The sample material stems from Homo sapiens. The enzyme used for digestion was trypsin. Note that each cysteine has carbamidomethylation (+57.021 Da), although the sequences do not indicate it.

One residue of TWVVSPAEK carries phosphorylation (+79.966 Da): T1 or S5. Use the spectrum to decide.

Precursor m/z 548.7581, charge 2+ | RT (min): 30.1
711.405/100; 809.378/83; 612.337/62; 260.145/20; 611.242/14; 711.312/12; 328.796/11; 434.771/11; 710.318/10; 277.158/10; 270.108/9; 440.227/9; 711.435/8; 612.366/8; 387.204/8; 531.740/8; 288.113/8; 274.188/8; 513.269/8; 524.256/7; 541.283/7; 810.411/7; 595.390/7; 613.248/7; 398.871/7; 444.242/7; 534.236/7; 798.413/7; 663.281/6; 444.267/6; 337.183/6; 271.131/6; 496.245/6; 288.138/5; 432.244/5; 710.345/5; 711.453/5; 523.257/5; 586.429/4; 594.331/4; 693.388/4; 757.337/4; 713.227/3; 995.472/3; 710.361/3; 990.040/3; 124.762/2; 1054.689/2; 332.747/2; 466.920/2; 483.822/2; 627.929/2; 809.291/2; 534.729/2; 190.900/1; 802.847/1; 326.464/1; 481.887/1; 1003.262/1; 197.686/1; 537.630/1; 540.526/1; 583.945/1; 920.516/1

The evidence from y5 at 611.242, y6 at 710.318 and y7 at 809.378 fits S5 and not T1. S5 bears the modification, and the peptide is TWVVS(+79.97)PAEK.

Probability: 0.99
Matched peaks:
  711.41 y7-H3PO4
  809.38 y7
  612.34 y6-H3PO4
  611.24 y5
  710.32 y6
  387.20 b3
  513.27 y5-H3PO4
  444.24 y4
  288.14 b2
  995.47 y8